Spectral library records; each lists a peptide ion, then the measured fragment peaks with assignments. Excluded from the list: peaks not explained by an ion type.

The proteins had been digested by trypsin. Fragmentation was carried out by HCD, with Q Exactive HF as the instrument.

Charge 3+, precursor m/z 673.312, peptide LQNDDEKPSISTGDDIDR
175.12:30 y1
185.09:4 internal PS
201.12:5 internal SI
225.12:16 b2-NH3
230.08:9 internal ND
242.15:37 b2
245.08:5 internal DE
298.17:7 internal PSI
345.10:11 internal NDD
385.21:4 internal PSIS
403.23:7 y3
474.15:9 internal NDDE
518.26:15 y4
588.28:8 y11++
633.28:5 y5
652.33:9 y12++
690.30:28 y6
707.84:4 y13-H2O++
791.35:17 y7
878.38:60 y8
888.90:26 y16++
944.41:7 y17-NH3++
991.46:8 y9
1078.49:12 y10
1157.54:6 y11-H2O
1175.55:100 y11
1547.71:5 y14
Assignment confidence: very high, 99%

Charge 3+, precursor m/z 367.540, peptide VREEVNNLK
102.06:9 immonium E
120.08:10 b2-NH3++
129.10:73 y1-H2O
130.09:60 y1-NH3
147.11:100 y1
239.15:17 b2-NH3
256.18:11 b2
260.20:14 y2
342.18:4 internal NNL
357.22:5 a3
374.24:9 y3
385.22:11 b3
471.26:10 y4-NH3
486.27:23 a4
488.28:28 y4
496.25:5 b4-H2O
501.27:6 y8++
514.26:56 b4
587.35:5 y5
613.33:6 b5
Assignment confidence: very high, 99%

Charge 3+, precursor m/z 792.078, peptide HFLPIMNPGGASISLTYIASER
104.05:5 immonium M
110.07:18 immonium H
120.08:22 immonium F
127.09:5 internal PG-CO
136.08:30 immonium Y
155.08:12 internal PG
173.13:16 internal SI-CO
175.12:23 y1
183.15:12 internal LP-CO
187.14:5 internal LT-CO
197.13:6 internal LT-H2O
201.12:23 internal SI
211.14:8 internal LP
212.10:28 internal NP
215.14:7 internal LT
216.10:7 internal GAS
246.09:6 internal MN
257.14:8 a2
283.14:18 internal PGGA
285.13:25 b2
370.17:6 internal PGGAS
380.21:24 b3-H2O
391.19:17 y3
398.22:25 b3
456.22:7 internal PIMN
462.23:22 y4
495.75:5 b9-NH3++
504.26:10 b9++
524.25:5 b10-NH3++
532.77:8 b10++
575.31:25 y5
608.35:23 b5
738.37:36 y6
739.39:32 b6
761.40:6 y15++
761.90:6 y15++ 13C
836.41:6 b7-NH3
839.42:54 y7
853.43:63 b7
952.51:38 y8
1021.53:9 y9-H2O
1039.54:100 y9
1064.53:9 b10
1135.57:8 b11
1152.62:17 y10
1204.59:17 b12-H2O
1222.60:9 b12
1239.65:24 y11
1367.71:8 y13
1424.72:6 y14
Assignment confidence: very high, 99%

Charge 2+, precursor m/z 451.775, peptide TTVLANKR
158.09:13 y1-NH3
175.11:26 a2
175.12:100 y1
185.09:37 b2-H2O
203.10:44 b2
284.16:20 b3-H2O
301.19:12 y5++
350.73:18 y6++
488.29:76 y4
584.35:19 y5-NH3
601.38:99 y5
700.45:75 y6
801.49:10 y7
Assignment confidence: very high, 99%

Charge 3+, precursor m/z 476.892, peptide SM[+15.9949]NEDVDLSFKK
120.08:20 immonium F
129.10:100 y1-H2O
130.09:35 y1-NH3
147.11:47 y1
171.08:13 b2-CH4SO
235.07:14 b2
275.21:23 y2
311.70:9 y5++
344.14:28 internal EDV
349.12:9 b3
359.12:18 internal NED
369.21:6 y6++
422.28:14 y3
509.31:62 y4
529.19:12 b5-CH4SO
575.17:6 b5-H2O
593.19:29 b5
622.39:29 y5
737.42:37 y6
951.51:12 y8
Assignment confidence: very high, 99%